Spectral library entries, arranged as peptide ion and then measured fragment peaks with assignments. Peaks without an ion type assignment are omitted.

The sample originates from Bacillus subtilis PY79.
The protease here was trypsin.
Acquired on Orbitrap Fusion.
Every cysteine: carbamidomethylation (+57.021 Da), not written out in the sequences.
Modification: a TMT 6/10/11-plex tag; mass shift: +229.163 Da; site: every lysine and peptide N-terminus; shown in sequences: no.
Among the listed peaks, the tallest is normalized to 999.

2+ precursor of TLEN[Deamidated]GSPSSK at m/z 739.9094
230.1706 765 intact tag
303.2235 93 a1
331.2185 316 b1
376.2765 217 y1
416.3083 70 a2
444.3029 195 b2
463.3090 103 y2
545.3511 104 a3
573.3457 309 b3
647.3940 420 y4
688.3725 801 b4
734.4259 123 y5
745.3937 66 b5
773.4361 43 y6-H2O
791.4471 864 y6
804.4315 77 a6
832.4263 116 b6
906.4739 266 y7
1016.5109 41 b8
1035.5160 111 y8
1148.5977 87 y9
1478.8125 999 parent
ID confidence: 99%

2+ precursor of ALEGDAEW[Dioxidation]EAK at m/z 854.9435
230.1705 999 intact tag
273.2130 235 a1
301.2079 462 b1
376.2764 380 y1
386.2973 117 a2
414.2922 220 b2
447.3136 322 y2
515.3399 96 a3
543.3350 267 b3
558.3468 95 y3-H2O
576.3564 345 y3
600.3564 57 b4
715.3837 665 b5
786.4210 208 b6
794.4258 116 y4
887.4672 138 a7
915.4626 401 b7
923.4701 49 y5
994.5043 185 y6
1115.5222 51 b8-H2O
1133.5305 243 b8
1166.5581 74 y8
1262.5710 111 b9
1408.6824 64 y10
1708.8810 655 parent
ID confidence: 90%